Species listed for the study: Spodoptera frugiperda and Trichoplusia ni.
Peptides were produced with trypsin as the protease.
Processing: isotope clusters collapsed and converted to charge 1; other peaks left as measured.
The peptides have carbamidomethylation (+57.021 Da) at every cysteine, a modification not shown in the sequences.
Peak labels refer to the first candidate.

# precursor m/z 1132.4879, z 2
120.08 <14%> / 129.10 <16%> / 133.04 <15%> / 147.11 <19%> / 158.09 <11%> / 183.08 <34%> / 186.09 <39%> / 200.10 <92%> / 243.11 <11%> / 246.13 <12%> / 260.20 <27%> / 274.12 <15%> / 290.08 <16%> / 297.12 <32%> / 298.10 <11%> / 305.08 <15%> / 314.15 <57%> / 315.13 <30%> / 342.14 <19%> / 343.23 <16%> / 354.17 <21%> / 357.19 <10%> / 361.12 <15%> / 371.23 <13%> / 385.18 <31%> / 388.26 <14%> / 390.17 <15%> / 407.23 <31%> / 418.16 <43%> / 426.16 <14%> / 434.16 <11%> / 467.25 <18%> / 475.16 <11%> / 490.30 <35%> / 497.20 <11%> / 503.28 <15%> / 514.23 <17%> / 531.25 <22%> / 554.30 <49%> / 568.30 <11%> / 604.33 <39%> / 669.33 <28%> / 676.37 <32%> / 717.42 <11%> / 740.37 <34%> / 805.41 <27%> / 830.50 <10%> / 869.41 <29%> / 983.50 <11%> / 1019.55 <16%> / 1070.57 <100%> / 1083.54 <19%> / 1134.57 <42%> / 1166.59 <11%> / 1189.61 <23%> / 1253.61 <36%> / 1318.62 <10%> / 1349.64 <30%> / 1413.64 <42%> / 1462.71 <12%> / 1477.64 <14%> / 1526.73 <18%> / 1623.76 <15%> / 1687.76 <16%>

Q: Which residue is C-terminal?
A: Lysine, i.e. K.

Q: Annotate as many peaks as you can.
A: b2 (200.10), b3 (314.15), y4 (554.30), y12-64 (1413.64), y11-64 (1253.61), y4-64 (490.30), y6 (740.37), b2-17 (183.08), b3-17 (297.12), y6-64 (676.37), y3 (407.23), b4 (385.18), y7 (869.41), y5 (669.33), y2 (260.20), y7-64 (805.41), y9 (1083.54), y1 (147.11), y13-64 (1526.73), b5 (514.23), y1-18 (129.10), y3-64 (343.23), immonium C(cam) (133.04), int AEC (361.12), y12 (1477.64), immonium F (120.08), int CLC (434.16), b5-17 (497.20), int NAEC (475.16), a4 (357.19)

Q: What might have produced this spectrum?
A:
- AQNAECLCSM(ox)TLEADFM(ox)LK (confidence 99%)

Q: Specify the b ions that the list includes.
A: b2, b3, b4 and b5.

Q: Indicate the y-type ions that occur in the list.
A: y1, y2, y3, y4, y5, y6, y7, y9 and y12.

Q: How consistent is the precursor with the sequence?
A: m/z calculated: 1132.4887. Resulting error: -0.7 ppm.

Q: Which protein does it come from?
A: Vesicle-fusing ATPase (SFRICE_003131, A0A2H1VZQ1, Spodoptera frugiperda), residues 86 to 104; number of other genes with the same peptide: 1.